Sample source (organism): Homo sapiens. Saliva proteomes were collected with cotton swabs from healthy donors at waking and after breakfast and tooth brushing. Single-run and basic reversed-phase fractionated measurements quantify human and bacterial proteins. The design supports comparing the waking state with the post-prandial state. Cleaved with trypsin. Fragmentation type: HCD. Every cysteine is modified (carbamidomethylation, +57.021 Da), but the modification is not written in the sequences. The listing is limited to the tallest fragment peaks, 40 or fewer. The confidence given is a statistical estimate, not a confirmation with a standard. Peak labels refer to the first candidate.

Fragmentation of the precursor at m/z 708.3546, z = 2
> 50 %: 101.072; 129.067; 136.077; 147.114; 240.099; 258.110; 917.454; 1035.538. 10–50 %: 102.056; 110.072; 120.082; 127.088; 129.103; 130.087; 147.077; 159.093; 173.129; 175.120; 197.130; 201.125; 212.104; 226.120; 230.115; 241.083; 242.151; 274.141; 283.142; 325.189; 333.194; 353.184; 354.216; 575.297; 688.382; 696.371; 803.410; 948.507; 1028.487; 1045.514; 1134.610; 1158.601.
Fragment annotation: 101.072: Q immonium; 102.056: a1; 129.103: y1-H2O; 130.087: y1-NH3; 147.114: y1; 159.093: W immonium; 230.115: a2; 240.099: b2-H2O; 241.083: b2-NH3; 242.151: int QI; 258.110: b2; 333.194: y2; 353.184: b3-H2O; 575.297: y4; 688.382: y5; 803.410: y6; 917.454: y7; 1028.487: y8-NH3; 1045.514: y8; 1158.601: y9
Top hit: Q[Deamidated]QIQNDLNQWK, 75%; QQ[Deamidated]IQNDLNQWK, 25%
Measured neutral mass: 1414.695 Da